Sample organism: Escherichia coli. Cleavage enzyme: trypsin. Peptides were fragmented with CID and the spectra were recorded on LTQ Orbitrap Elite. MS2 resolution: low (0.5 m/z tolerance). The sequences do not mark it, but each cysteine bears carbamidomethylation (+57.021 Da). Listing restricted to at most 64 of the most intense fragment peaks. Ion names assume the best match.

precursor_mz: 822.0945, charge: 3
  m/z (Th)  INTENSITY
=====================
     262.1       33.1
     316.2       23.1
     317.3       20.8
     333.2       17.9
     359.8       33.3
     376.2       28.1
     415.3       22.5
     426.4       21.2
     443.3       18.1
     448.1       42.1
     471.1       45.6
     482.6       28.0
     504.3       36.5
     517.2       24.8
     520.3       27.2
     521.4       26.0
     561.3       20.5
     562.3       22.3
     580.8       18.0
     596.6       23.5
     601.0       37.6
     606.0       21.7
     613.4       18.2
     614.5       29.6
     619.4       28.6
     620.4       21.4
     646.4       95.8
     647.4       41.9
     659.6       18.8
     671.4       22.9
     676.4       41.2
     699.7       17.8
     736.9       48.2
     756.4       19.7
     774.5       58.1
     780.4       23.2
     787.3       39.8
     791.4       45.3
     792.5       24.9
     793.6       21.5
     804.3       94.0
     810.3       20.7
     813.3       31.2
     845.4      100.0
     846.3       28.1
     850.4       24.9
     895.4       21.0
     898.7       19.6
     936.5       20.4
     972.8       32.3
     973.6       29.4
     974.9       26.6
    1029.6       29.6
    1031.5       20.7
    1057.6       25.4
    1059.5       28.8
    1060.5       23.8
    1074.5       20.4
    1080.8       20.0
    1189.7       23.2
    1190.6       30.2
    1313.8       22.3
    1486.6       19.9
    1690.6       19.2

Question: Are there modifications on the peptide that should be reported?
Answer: No, there is none to report.

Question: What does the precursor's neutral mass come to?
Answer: 2463.262 Da, found by subtracting 1.00728 from the m/z and multiplying the difference by 3.

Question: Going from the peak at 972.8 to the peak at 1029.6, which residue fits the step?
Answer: The interval measures 56.8 and matches glycine (G), residue mass 57.0.

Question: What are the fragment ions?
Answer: y6+ at 646.4; y7+ at 774.5; y8+ at 845.4; y11+ at 1189.7; b6+ at 671.4; b8++ at 443.3; b9+ at 972.8; b10+ at 1029.6; b20++ at 1074.5; y7-H2O+ at 756.4; b18-H2O++ at 936.5; y6+ isotope at 647.4

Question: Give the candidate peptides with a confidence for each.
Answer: TDQKVVTLSGFVESQAQAEEAVK, probability 0.99

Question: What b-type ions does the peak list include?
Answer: b6, b8, b9, b10 and b20.

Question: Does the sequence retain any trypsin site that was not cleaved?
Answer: The peptide has 1, after K4.

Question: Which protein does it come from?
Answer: Osmotically-inducible protein Y (osmY, P0AFH8), residues 82 to 104.

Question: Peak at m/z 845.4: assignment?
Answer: The signal at m/z 845.4 is annotated y8+: the last 8 residues (AQAEEAVK), charge 1+.